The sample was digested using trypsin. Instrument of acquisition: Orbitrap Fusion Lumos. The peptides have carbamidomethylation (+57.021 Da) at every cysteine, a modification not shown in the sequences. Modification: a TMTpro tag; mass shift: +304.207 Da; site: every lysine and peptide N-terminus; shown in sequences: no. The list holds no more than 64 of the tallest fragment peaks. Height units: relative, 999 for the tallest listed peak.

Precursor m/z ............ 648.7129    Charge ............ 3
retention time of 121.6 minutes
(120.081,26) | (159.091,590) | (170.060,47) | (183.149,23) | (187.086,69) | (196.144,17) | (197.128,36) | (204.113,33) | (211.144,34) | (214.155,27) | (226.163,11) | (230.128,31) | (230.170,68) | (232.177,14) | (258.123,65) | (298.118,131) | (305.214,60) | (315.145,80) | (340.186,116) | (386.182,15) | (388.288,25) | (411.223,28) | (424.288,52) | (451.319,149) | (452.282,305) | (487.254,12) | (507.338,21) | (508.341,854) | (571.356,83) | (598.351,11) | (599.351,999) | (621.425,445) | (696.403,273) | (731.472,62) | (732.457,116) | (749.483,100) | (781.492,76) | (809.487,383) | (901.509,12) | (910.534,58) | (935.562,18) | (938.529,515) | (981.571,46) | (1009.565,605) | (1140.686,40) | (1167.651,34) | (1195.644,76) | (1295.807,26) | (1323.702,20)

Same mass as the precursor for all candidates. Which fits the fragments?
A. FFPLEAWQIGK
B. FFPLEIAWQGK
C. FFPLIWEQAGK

Option A. Matched b and y fragment ions: 14 for A, 8 for B and 7 for C.

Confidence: 99%
Fragment assignments:
| m/z | ion |
|---|---|
| 451.319 | y1 |
| 226.163 | y1^2+ |
| 508.341 | y2 |
| 621.425 | y3 |
| 749.483 | y4 |
| 935.562 | y5 |
| 452.282 | b1 |
| 599.351 | b2 |
| 696.403 | b3 |
| 809.487 | b4 |
| 938.529 | b5 |
| 1009.565 | b6 |
| 1195.644 | b7 |
| 1323.702 | b8 |
| 731.472 | y4-H2O |
| 732.457 | y4-NH3 |
| 424.288 | a1 |
| 571.356 | a2 |
| 781.492 | a4 |
| 910.534 | a5 |
| 981.571 | a6 |
| 1167.651 | a7 |
| 183.149 | int PL-CO |
| 211.144 | int PL |
| 230.128 | int AW-CO |
| 258.123 | int AW |
| 315.145 | int WQ |
| 340.186 | int PLE |
| 386.182 | int AWQ |
| 411.223 | int PLEA |
| 487.254 | int FPLE |
| 120.081 | Imm-F |
| 159.091 | Imm-W |
| 305.214 | cleaved tag |